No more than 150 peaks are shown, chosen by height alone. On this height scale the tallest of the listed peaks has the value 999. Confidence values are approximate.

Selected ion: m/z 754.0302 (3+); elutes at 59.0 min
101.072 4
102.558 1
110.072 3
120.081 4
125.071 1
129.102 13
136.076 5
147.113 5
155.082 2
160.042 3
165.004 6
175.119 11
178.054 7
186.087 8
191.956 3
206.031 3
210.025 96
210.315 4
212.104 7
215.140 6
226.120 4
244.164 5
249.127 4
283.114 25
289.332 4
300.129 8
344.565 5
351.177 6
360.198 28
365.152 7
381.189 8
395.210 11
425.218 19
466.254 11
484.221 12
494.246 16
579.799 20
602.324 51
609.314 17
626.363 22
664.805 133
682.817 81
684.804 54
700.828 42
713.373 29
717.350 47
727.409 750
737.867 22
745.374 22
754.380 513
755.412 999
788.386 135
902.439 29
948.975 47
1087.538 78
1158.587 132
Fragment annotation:
m/z 175.119: y1
m/z 360.198: y3
m/z 602.324: y5
m/z 717.350: y6
m/z 788.386: y7
m/z 1087.538: y10
m/z 1158.587: y11
m/z 579.799: y11^2+
m/z 745.374: y14^2+
m/z 186.087: b2
m/z 300.129: b3
m/z 713.373: y14-CH4SO^2+
m/z 101.072: a1
First choice: QGNPNM[Oxidation]IM[Oxidation]ALAGNKADLEGQR (prob. 99%)
PTMs: oxidation on M6 and oxidation on M8
Molecular formula: C91H154N30O33S2
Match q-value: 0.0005
Measured neutral mass: 2259.069 Da

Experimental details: This sample is of Chlamydomonas reinhardtii origin. Proteins were cut into peptides with trypsin. MS instrument: Q Exactive HF.